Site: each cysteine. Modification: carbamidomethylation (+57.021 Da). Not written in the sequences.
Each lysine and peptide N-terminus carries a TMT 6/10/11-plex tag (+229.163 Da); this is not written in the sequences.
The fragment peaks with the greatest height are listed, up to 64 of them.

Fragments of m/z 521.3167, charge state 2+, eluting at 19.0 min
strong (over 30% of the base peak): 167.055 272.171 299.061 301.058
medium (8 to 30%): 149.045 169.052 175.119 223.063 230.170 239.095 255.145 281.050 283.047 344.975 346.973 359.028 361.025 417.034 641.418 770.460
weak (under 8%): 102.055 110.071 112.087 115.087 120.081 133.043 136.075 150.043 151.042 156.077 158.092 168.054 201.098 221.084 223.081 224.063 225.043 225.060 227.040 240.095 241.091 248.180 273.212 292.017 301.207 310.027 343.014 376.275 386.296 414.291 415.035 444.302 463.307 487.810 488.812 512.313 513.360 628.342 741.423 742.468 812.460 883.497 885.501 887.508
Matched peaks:
y1+: 175.119
y2+: 272.171
y5+: 628.342
y6+: 741.423
b1+: 301.207
b2+: 414.291
b3+: 513.360
b4+: 641.418
b5+: 770.460
y1-NH3+: 158.092
y2-NH3+: 255.145
a1+: 273.212
a2+: 386.296
a5+: 742.468
precursor-H2O++: 512.313
imm(E): 102.055
imm(R-NH3): 112.087
tag ion: 230.170
ID: ALVQEPR - 99%
Modified residues: only the fixed ones
Chemical formula: C43[13C]4H81N12[15N]O13
Calculated mass: 1040.6181 Da
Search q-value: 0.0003
Taxon: Oceanidesulfovibrio marinus
Measured neutral mass: 1040.619 Da
Order not fixed by the main ion series: none

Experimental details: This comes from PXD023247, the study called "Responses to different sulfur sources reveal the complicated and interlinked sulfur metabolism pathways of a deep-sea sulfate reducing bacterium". Sample from Oceanidesulfovibrio marinus. Conditions of this sample: run type: fraction series; strain: CS1; material: cells. Proteolytic enzyme: trypsin. Spectra from Q Exactive Plus, fragmentation method HCD.